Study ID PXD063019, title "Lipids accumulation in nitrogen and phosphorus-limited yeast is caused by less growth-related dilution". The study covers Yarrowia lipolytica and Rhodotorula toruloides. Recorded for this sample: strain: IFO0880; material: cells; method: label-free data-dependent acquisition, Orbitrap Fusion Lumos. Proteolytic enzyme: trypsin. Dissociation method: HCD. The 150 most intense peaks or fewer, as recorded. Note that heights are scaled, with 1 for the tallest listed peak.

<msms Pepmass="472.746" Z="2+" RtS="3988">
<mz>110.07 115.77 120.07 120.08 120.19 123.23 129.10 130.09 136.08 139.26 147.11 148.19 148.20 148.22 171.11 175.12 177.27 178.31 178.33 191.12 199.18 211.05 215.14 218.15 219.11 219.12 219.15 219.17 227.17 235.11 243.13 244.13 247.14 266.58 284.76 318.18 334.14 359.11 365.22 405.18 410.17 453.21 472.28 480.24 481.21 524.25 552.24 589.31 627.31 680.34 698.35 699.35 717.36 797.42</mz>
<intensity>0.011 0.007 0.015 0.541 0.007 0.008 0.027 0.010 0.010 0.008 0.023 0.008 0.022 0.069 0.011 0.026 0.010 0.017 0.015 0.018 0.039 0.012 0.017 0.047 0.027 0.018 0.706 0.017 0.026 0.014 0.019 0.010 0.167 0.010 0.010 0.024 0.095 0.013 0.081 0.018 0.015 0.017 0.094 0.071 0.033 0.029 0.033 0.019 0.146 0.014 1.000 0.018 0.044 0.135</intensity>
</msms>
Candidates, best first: {"FVAFDFAK": "very strong"}
Modified residues: none | Molecular formula: C48H65N9O11 | Calculated mass: 943.4804 Da | Explained intensity: 82% | Bonds covered: 7 of 7 | Observed mass: 943.477 Da | Stretches of unproven order: none
Peak assignments: F immonium 120.08 | y1-H2O 129.10 | y1-NH3 130.09 | y1 147.11 | int(VA) 171.11 | int(AF-CO) 191.12 | y2 218.15 | int(AF) 219.11 | a2 219.15 | b2 247.14 | b3 318.18 | int(AFD) 334.14 | y3 365.22 | int(FDF) 410.17 | y4 480.24 | int(AFDF) 481.21 | y5 627.31 | y6-H2O 680.34 | y6 698.35 | y6 M+1 699.35 | y7 797.42